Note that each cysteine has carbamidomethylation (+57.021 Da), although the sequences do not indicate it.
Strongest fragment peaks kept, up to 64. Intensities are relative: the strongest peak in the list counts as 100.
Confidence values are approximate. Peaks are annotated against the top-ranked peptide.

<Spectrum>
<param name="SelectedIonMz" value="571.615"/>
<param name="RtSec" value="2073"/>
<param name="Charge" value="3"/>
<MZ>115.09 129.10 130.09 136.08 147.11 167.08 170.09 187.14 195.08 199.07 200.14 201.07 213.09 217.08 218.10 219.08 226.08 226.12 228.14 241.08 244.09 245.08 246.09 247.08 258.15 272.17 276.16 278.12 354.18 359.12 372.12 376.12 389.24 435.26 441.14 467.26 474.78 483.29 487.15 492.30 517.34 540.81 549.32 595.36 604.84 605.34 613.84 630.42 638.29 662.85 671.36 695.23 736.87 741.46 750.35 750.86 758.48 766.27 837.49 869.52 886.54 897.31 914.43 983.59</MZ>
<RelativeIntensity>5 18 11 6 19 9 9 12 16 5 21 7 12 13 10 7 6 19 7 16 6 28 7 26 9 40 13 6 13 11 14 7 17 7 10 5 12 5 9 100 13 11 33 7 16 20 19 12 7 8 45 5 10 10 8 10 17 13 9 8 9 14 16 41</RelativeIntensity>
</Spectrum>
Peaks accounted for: 492.30 [y(8)^2+], 671.36 [y(11)^2+], 983.59 [y(8)], 549.32 [y(9)^2+], 245.08 [DE internal], 247.08 [MD internal], 605.34 [y(10)-H2O^2+ iso1], 613.84 [y(10)^2+], 226.12 [PQ internal], 147.11 [y(1)], 129.10 [y(1)-H2O], 758.48 [y(6)], 389.24 [y(3)], 604.84 [y(10)-H2O^2+], 241.08 [b(2)], 372.12 [b(3)], 354.18 [PQQ internal], 276.16 [y(2)], 517.34 [y(4)], 217.08 [DE-CO internal], 630.42 [y(5)], 213.09 [a(2)], 130.09 [y(1)-NH3], 540.81 [y(9)-NH3^2+], 359.12 [DEN internal], 736.87 [y(12)^2+], 886.54 [y(7)], 487.15 [b(4)], 258.15 [y(2)-H2O], 662.85 [y(11)-NH3^2+], 869.52 [y(7)-NH3], 435.26 [y(7)-NH3^2+], 595.36 [PQQLK internal], 376.12 [EMD internal], 219.08 [MD-CO internal], 244.09 [EN internal], 226.08 [EN-H2O internal], 467.26 [PQQL internal]
Peptide call: (pyro)-QEMDENPQQLKLEK (99%)
Modifications: cyclisation to pyroglutamate on the N-terminus | Molecular formula: C72H117N19O27S | Calculated mass: 1711.8087 Da | Intensity explained: 70% | Species: Homo sapiens | Measured neutral mass: 1711.823 Da

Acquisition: The sample originates from Homo sapiens. Cleaved with trypsin. The peptide ions were fragmented by HCD.